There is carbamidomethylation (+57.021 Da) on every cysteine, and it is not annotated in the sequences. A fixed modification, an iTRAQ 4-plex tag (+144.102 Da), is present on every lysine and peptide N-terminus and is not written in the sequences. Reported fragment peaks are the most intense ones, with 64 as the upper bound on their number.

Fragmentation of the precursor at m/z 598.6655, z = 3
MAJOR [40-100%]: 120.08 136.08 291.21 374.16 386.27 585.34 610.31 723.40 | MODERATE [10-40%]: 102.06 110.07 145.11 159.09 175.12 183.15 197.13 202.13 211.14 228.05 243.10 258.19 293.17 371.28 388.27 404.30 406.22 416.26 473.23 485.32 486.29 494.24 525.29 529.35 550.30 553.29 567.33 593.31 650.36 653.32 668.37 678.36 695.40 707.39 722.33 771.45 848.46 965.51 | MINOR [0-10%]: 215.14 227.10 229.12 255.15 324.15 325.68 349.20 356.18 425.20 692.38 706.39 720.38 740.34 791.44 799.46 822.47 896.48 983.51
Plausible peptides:
1) YLEQLGFTIPELAR - almost certain
Bond coverage: 7 of 13
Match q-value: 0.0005
Precursor neutral mass: 1792.975 Da
Stretches of unproven order: Y1-E3, T8-I9, P10-A13
Identified fragments:
m/z 120.08: imm F
m/z 136.08: imm Y
m/z 585.34: y5
m/z 650.36: a4
m/z 175.12: y1
m/z 145.11: tag ion
m/z 567.33: y5-H2O
m/z 678.36: b4
m/z 550.30: b3
m/z 848.46: b6
m/z 293.17: y5 2+
m/z 102.06: imm E
m/z 791.44: b5
m/z 799.46: y7

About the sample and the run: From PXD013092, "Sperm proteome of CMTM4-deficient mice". Organism(s): Mus musculus. Proteins were digested with trypsin. Spectra from Q Exactive.